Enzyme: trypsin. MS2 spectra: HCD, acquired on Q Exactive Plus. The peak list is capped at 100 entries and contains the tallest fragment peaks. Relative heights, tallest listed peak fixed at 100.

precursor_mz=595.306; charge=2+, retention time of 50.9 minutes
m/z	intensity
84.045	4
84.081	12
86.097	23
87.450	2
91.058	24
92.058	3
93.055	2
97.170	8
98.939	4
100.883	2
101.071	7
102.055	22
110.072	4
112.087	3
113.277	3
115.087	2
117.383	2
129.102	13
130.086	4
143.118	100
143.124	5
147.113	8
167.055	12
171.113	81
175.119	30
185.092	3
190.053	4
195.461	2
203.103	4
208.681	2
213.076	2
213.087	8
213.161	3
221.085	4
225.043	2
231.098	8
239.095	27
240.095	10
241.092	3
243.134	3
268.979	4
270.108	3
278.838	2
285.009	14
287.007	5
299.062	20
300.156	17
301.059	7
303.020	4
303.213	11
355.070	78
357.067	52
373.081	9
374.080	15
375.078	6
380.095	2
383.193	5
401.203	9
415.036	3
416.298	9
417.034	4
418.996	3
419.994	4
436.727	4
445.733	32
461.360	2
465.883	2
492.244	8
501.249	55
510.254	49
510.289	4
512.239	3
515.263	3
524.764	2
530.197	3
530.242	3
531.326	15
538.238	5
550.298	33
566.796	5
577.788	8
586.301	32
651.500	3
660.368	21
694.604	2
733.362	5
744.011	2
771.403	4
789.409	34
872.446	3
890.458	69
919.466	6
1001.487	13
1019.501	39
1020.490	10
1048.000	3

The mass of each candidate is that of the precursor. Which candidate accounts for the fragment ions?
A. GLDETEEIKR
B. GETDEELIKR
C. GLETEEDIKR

C

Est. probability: 99%
What each peak is:
84.045  Imm-E-18
84.081  Imm-K-17
86.097  Imm-L/I
102.055  Imm-E
112.087  Imm-R-17
143.118  a2
171.113  b2
175.119  y1
203.103  int. ET-28
213.087  int. ET-18
231.098  int. ET
243.134  int. LE
300.156  b3
303.213  y2
383.193  b4-18
401.203  b4
416.298  y3
436.727  y7-18^2
445.733  y7^2
501.249  y8-18^2
510.254  y8^2
512.239  b5-18
530.242  b5
531.326  y4
566.796  y9^2
586.301  precursor-18^2
660.368  y5
771.403  y6-18
789.409  y6
872.446  y7-18
890.458  y7
1001.487  y8-18
1019.501  y8